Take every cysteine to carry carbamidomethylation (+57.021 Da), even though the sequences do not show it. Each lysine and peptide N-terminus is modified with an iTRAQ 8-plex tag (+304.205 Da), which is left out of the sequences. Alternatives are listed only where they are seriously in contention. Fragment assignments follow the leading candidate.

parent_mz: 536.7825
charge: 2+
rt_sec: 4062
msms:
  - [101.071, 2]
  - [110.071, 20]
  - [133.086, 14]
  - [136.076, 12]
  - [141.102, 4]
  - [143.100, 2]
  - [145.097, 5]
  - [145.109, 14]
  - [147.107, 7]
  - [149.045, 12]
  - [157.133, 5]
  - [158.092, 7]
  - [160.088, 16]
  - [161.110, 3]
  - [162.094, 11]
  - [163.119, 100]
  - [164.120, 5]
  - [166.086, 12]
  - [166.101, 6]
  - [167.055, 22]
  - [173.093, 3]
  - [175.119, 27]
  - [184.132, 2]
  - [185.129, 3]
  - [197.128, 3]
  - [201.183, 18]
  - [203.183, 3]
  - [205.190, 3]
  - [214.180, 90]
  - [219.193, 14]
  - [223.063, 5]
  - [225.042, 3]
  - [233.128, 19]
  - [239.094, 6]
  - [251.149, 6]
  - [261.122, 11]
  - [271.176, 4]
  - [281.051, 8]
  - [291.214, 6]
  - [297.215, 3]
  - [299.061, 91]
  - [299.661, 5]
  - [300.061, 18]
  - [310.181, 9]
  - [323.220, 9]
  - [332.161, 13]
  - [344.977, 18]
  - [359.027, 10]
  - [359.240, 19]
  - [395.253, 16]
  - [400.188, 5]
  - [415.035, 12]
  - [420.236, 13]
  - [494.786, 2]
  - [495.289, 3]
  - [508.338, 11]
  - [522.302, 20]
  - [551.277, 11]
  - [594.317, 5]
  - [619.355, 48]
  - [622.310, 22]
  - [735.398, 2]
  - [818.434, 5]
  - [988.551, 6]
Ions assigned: y1 166.086 | b1 420.236 | b2 551.277 | b3 622.310 | b4 735.398 | b5-H2O 818.434 | a3 594.317
Proposed sequence: DMALTAF, 0.65
Measured neutral mass: 1071.550 Da

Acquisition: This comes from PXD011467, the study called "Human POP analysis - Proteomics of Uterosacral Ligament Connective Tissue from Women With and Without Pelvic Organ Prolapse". Organism of origin: Homo sapiens. Tissue ground in liquid nitrogen, extracted in SDS/DTT/Tris buffer at 95 °C with sonication, tryptic digestion, iTRAQ labelling, LC-MS/MS on a Q Exactive. The sample: material: uterosacral ligament connective tissue. The protein sample was treated with trypsin for digestion. Source instrument: Q Exactive.